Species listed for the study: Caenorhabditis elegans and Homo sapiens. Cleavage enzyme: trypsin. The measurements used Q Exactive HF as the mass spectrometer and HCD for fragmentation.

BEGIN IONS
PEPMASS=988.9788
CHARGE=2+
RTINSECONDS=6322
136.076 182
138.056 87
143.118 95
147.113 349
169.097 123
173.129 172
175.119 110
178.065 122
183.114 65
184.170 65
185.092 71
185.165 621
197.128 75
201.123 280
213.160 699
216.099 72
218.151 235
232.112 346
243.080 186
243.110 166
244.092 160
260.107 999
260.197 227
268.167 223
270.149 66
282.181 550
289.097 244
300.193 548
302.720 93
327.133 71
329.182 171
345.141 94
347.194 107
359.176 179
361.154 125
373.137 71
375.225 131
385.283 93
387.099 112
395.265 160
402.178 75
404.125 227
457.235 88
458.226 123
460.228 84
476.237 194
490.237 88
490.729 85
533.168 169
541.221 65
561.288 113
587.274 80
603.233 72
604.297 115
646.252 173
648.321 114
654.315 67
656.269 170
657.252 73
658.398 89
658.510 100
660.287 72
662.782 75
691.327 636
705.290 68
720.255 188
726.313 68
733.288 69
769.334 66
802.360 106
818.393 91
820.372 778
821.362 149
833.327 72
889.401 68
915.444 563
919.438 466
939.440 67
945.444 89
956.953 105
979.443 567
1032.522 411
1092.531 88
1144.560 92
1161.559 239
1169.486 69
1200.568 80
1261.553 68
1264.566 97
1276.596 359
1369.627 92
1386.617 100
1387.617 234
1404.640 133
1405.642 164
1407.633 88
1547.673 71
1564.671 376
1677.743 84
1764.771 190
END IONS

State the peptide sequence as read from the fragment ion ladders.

Given a precursor m/z of 988.9788 and a charge of 2+, the neutral mass equals 1975.943 Da.

The y ladder begins at 19.018 (water plus a proton) and is read from the C-terminus:
y1 147.113: +128.095 = K
y2 218.151: +71.038 = A
y3 347.194: +129.043 = E
y4 476.237: +129.043 = E
y5 604.297: +128.060 = Q
y6 691.327: +87.030 = S
y7 820.372: +129.045 = E
y8 919.438: +99.066 = V
y9 1032.522: +113.084 = L/I
y10 1161.559: +129.037 = E
y11 1276.596: +115.037 = D
y12 1404.640: +128.044 = Q
y13 1564.671: +160.031 = C(+57.02)
y14 1677.743: +113.072 = L/I
y15 1764.771: +87.028 = S
Subtracting the last y ion from MH+: 212.18 = an unresolved gap

The b ladder begins at 1.007 (a proton) and is read from the N-terminus:
b2 213.160: +212.153 = a mass that would fit L/I + V
b3 300.193: +87.033 = S
b? 945.444: +645.251 = an unresolved gap

Partial sequence: [gap 212.153]SLC(cam)QDELVESQEEAK. L = Leu or Ile.

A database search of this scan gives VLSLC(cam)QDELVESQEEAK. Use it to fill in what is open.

212.153 = VL (calculated 212.152)
Total: 1975.941 Da calculated, 1975.943 Da from the precursor.

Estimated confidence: 0.99
What each peak is:
y1 147.113
a2 185.165
y2-NH3 201.123
b2 213.160
int SQ 216.099
y2 218.151
int QD 244.092
b3-H2O 282.181
int C(cam)Q 289.097
b3 300.193
int ESQ-H2O 327.133
y3-H2O 329.182
int ESQ 345.141
y3 347.194
int SLC(cam) 361.154
int QDE 373.137
b4-H2O 395.265
int C(cam)QD 404.125
y4-H2O 458.226
y8 2+ 460.228
y4 476.237
int C(cam)QDE 533.168
y5-NH3 587.274
y5 604.297
y6 691.327
y7-H2O 802.360
y7 820.372
y8 919.438
y16 2+ 939.440
b8 945.444
y9 1032.522
y10-NH3 1144.560
y10 1161.559
y11 1276.596
y12-H2O 1386.617
y12-NH3 1387.617
y12 1404.640
y12 iso1 1405.642
y13-NH3 1547.673
y13 1564.671
y14 1677.743
y15 1764.771